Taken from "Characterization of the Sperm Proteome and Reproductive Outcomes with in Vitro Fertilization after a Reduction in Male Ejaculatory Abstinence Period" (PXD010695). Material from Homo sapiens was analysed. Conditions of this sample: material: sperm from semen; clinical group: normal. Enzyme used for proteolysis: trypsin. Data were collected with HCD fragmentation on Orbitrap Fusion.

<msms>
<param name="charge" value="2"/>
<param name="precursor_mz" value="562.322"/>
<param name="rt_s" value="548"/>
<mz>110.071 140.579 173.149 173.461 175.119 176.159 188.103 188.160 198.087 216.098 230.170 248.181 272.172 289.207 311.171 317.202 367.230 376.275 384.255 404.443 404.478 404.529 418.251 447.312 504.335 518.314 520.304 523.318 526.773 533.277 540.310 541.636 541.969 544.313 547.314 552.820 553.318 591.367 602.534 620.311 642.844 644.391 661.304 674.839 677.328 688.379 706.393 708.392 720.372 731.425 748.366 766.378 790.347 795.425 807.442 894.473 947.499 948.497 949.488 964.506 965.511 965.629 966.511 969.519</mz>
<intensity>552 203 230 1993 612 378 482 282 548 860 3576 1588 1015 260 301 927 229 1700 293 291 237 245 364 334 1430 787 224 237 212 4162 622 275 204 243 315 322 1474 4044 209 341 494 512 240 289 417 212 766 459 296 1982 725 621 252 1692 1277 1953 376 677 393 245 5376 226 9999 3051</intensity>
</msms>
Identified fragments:
m/z 376.28: y_1 +K[+229.1629]
m/z 447.31: y_2 +A
m/z 504.34: y_3 +G
m/z 591.37: y_4 +S
m/z 706.39: y_5 +D
m/z 807.44: y_6 +T
m/z 317.20: b_1 +[+229.1629]-S
m/z 418.25: b_2 +T
m/z 533.28: b_3 +D
m/z 620.31: b_4 +S
m/z 677.33: b_5 +G
m/z 748.37: b_6 +A
m/z 688.38: y_5-H2O
m/z 289.21: a_1
m/z 720.37: a_6
m/z 553.32: prec-H2O++
m/z 198.09: SGA-H2O internal
m/z 216.10: SGA internal
m/z 230.17: whole tag
Top hit: [+229.1629]-STDSGAK[+229.1629] 0.99
Mods: a TMT 6/10/11-plex tag on the N-terminus and a TMT 6/10/11-plex tag on K7
Calculated monoisotopic mass: 1122.6286 Da
Intensity explained: 36%
Protein match: Zinc finger ZZ-type and EF-hand domain-containing protein 1 (ZZEF1, O43149)
Location: 981-987
Taxon: Homo sapiens
Precursor neutral mass: 1122.629 Da
Order not shown by the fragments: none